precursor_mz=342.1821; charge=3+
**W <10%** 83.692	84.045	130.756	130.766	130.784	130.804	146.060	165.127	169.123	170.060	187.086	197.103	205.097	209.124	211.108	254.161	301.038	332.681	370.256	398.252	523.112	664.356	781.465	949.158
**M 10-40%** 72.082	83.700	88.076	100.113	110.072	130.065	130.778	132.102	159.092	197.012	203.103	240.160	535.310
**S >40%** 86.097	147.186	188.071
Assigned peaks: 205.097 (y1), 398.252 (b4), 535.310 (b5), 664.356 (b6), 332.681 (b6^2), 187.086 (y1-H2O), 197.103 (b2-NH3), 370.256 (a4), 72.082 (immonium V), 84.045 (immonium E-H2O), 86.097 (immonium L/I), 110.072 (immonium H), 159.092 (immonium W)
Candidate: GRLAHEVGW
Probability: 99%
Competing matches: nothing close
Molecular formula: C46H69N15O12 | Calculated mass: 1023.5250 Da | Mass error: -0.5 ppm | Explained intensity: 34% | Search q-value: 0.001 | Organism: Homo sapiens | Neutral mass: 1023.524 Da | Order taken from the database: G1-A4, V7-G8

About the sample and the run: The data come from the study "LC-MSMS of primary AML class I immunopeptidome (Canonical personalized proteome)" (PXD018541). Sampled organism(s): Homo sapiens. About 98 million thawed leukemic blasts were snap-frozen. MHC class I peptides were immunopurified and analysed by label-free LC-MS/MS on a Q Exactive HF, mostly in two technical replicates per sample. Experimental condition: material: leukemic blasts; clinical group: acute myeloid leukemia; extract: MHC class I peptides. Keep in mind that nobody digested this sample with a protease before measuring it. The measurements were made on Q Exactive HF.